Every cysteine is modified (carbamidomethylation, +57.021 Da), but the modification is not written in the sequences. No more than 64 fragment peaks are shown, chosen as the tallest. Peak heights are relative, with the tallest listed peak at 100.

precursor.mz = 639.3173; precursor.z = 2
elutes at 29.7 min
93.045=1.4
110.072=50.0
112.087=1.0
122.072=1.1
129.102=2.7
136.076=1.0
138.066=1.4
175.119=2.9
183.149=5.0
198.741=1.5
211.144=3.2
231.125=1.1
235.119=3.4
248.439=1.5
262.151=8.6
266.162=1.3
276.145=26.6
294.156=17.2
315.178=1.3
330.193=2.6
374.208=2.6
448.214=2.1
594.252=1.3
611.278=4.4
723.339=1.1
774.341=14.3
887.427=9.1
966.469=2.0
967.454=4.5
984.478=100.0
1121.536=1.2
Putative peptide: GVHPIYYGESR
ID confidence: 99%
PTMs: none | Formula: C58H84N16O17 | Precursor mass error: +0.0 ppm | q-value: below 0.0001 | Source protein: Pyruvate kinase (A0A3Q0KH21) | Location: 480-490
Fragment ions:
93.045=1.4 <unknown>
110.072=50.0 <Imm-H>
112.087=1.0 <Imm-R-17>
122.072=1.1 <unknown>
129.102=2.7 <a2>
136.076=1.0 <Imm-Y>
138.066=1.4 <unknown>
175.119=2.9 <y1>
183.149=5.0 <int. PI-28>
198.741=1.5 <unknown>
211.144=3.2 <int. PI>
231.125=1.1 <unknown>
235.119=3.4 <int. HP>
248.439=1.5 <unknown>
262.151=8.6 <y2>
266.162=1.3 <a3>
276.145=26.6 <b3-18>
294.156=17.2 <b3>
315.178=1.3 <unknown>
330.193=2.6 <unknown>
374.208=2.6 <int. PIY>
448.214=2.1 <y4>
594.252=1.3 <y5-17>
611.278=4.4 <y5>
723.339=1.1 <int. PIYYGE>
774.341=14.3 <y6>
887.427=9.1 <unknown>
966.469=2.0 <y8-18>
967.454=4.5 <y8-17>
984.478=100.0 <y8>
1121.536=1.2 <y9>

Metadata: Source organism: Schistosoma mansoni. Sample details: material: esophageal fragment; time: adult, 45 days after mouse infection. The sample was digested using trypsin.